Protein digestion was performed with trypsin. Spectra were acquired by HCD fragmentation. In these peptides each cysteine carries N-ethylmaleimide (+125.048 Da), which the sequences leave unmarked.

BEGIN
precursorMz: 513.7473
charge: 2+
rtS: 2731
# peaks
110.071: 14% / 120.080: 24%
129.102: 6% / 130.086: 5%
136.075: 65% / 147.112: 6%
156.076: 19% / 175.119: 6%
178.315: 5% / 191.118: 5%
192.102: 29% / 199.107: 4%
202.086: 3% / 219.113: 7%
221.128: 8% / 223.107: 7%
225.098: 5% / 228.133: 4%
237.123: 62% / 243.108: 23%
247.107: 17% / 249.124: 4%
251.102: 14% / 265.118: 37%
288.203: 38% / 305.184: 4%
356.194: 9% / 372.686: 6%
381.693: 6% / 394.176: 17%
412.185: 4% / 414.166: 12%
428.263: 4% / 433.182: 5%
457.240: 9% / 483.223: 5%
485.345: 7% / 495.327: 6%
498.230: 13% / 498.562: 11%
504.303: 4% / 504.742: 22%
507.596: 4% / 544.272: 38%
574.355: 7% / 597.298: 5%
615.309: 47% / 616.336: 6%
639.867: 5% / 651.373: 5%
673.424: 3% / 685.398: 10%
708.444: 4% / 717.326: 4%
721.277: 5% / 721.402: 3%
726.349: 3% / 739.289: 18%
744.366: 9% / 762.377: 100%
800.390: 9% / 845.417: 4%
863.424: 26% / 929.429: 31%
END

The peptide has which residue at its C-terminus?
Histidine (H).

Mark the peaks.
- 156.076: y1 +H
- 243.108: y2 +S
- 356.194: y3 +L
- 457.240: y4 +T
- 544.272: y5 +S
- 615.309: y6 +A
- 762.377: y7 +F
- 381.693: y7^2
- 863.424: y8 +T
- 265.118: b2 +YT
- 412.185: b3 +F
- 483.223: b4 +A
- 225.098: y2-H2O
- 597.298: y6-H2O
- 744.366: y7-H2O
- 372.686: y7-H2O^2
- 845.417: y8-H2O
- 247.107: b2-H2O
- 394.176: b3-H2O
- 237.123: a2
- 504.742: precursor-H2O^2
- 191.118: internal FA-CO
- 219.113: internal FA
- 221.128: internal TF-CO
- 249.124: internal TF
- 110.071: imm H
- 120.080: imm F
- 136.075: imm Y

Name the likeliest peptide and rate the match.
YTFASTLSH
Conf.: 0.99